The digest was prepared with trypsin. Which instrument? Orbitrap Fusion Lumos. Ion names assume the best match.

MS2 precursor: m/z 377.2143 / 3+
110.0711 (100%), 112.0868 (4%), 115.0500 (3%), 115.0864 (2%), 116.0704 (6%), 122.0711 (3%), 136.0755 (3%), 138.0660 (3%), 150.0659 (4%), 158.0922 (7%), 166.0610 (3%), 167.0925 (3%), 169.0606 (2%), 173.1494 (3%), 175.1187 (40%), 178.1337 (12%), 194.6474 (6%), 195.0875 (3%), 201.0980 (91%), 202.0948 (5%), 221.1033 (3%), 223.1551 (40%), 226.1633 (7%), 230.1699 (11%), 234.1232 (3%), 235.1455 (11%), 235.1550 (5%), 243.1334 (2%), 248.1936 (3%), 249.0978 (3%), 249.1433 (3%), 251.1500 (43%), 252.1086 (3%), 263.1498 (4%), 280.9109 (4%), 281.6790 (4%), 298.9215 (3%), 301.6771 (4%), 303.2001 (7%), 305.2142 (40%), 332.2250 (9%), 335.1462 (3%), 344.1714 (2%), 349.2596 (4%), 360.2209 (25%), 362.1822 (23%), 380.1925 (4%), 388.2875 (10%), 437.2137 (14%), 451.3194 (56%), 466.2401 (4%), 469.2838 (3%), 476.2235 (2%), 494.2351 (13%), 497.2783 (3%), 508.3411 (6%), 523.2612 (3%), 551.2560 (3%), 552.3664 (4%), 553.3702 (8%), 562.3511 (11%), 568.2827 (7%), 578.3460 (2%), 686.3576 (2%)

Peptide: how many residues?
Residues: 8.

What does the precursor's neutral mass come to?
Taking the proton mass 1.00728 off the m/z and then multiplying by 3 gives 1128.621 Da.

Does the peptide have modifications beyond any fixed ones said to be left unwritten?
Reportable modification: yes; a TMTpro tag on K8.

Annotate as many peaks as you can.
451.3194 y1, 226.1633 y1++, 251.1500 b2, 380.1925 b3, 437.2137 b4, 494.2351 b5, 551.2560 b6, 562.3511 y2-NH3, 281.6790 y2-NH3++, 362.1822 b3-H2O, 476.2235 b5-H2O, 223.1551 a2, 466.2401 a5, 523.2612 a6, 115.0500 internal-GG, 243.1334 internal-LE, 110.0711 H immonium, 305.2142 cleaved tag

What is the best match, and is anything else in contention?
HLEGGGQK(+304.21)
Certainty: high

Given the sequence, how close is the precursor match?
Theoretical m/z 377.2143; mass error -0.1 ppm.

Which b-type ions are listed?
b2, b3, b4, b5 and b6.

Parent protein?
Golgi-specific brefeldin A-resistance guanine nucleotide exchange factor 1 (Gbf1, Q6DFZ1), residues 1524 to 1531.